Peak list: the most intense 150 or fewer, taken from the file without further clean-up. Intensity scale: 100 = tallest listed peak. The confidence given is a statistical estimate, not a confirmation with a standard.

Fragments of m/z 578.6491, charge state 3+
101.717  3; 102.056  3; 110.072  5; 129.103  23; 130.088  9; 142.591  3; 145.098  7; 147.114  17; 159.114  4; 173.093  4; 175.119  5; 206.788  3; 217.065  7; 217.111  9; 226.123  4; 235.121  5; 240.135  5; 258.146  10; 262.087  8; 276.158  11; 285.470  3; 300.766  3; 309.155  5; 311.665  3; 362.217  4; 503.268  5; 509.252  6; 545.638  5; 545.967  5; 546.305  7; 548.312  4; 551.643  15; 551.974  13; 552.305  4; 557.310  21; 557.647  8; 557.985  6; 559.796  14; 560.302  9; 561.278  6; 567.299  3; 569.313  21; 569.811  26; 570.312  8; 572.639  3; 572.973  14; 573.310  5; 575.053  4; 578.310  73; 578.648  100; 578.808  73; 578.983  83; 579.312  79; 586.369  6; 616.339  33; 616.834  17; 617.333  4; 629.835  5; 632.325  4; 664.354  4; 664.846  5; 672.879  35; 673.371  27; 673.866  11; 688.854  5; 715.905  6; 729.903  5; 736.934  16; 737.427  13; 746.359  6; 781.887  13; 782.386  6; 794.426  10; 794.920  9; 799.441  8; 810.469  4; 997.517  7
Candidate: M[Oxidation]NKILAERTGQSIEK (0.99)
Modifications: oxidation on M1
Chemical formula: C72H128N22O25S
Calculated mass: 1732.9142 Da
Precursor mass error: +6.5 ppm
Protein's organism: Acididesulfobacillus acetoxydans
Measured neutral mass: 1732.925 Da
Annotated peaks:
ion	m/z
y1	147.11
y2	276.16
y10^2	559.80
y11^2	616.34
y12^2	672.88
y13^2	736.93
b2	262.09
b4	503.27
b11^2	629.84
b13^2	729.90
b14^2	794.43
y1-18	129.10
y1-17	130.09
y2-18	258.15
b12-18^2	664.35
b12-17^2	664.85
precursor-18^3	572.64
precursor-17^3	572.97
precursor^3	578.65
imm. E	102.06
y10^2+i	560.30
precursor-17^3+i	573.31
precursor^3+i	578.98
precursor^3+2i	579.31

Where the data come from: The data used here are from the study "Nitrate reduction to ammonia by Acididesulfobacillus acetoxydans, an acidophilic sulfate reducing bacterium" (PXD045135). Sample organism: Acididesulfobacillus acetoxydans. Digest: trypsin. Fragmentation was carried out by HCD, with Orbitrap Exploris 480 as the instrument.